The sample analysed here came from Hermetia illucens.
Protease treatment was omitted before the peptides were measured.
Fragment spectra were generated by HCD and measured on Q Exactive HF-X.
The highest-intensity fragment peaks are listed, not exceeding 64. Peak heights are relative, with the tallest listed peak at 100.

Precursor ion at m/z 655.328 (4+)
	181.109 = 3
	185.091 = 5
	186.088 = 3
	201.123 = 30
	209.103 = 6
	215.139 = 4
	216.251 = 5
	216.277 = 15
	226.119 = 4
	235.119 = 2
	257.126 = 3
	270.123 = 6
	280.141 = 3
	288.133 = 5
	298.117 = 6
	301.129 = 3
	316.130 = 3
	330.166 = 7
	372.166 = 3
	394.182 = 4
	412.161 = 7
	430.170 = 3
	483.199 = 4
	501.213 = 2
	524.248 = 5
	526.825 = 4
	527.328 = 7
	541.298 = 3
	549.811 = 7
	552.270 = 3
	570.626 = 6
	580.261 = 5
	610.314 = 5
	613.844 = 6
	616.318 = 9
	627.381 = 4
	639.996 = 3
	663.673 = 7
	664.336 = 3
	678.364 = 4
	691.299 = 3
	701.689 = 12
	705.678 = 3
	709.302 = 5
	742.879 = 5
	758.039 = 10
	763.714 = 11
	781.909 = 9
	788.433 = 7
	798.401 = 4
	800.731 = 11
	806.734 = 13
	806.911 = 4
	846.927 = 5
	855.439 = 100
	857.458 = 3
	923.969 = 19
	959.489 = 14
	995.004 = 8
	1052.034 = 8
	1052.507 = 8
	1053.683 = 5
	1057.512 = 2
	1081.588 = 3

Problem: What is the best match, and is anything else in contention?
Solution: SLEWNAAHPQEEQPQGQPIRRF (confidence 99%)

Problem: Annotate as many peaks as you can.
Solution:
181.109  int. AH-CO
186.088  int. NA
201.123  b2
209.103  int. AH
226.119  int. PQ
235.119  int. HP
257.126  int. NAA
280.141  int. AAH
288.133  int. EW-CO
298.117  int. EW-H2O
301.129  int. WN
316.130  int. EW
330.166  b3
372.166  int. WNA
394.182  int. NAAH
412.161  int. EWN-H2O
430.170  int. EWN
501.213  int. EWNA
541.298  y9-NH3^2
549.811  y9^2
570.626  y14^3
613.844  y10^2
616.318  y15^3
639.996  y16^3
663.673  y17^3
678.364  y11^2
701.689  y18^3
742.879  y12^2
763.714  y19^3
798.401  y13-NH3^2
806.734  y20^3
806.911  y13^2
846.927  y14-NH3^2
855.439  y14^2
923.969  y15^2
959.489  y16^2
995.004  y17^2
1052.034  y18^2
1081.588  y9-NH3

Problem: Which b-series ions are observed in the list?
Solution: b2 and b3.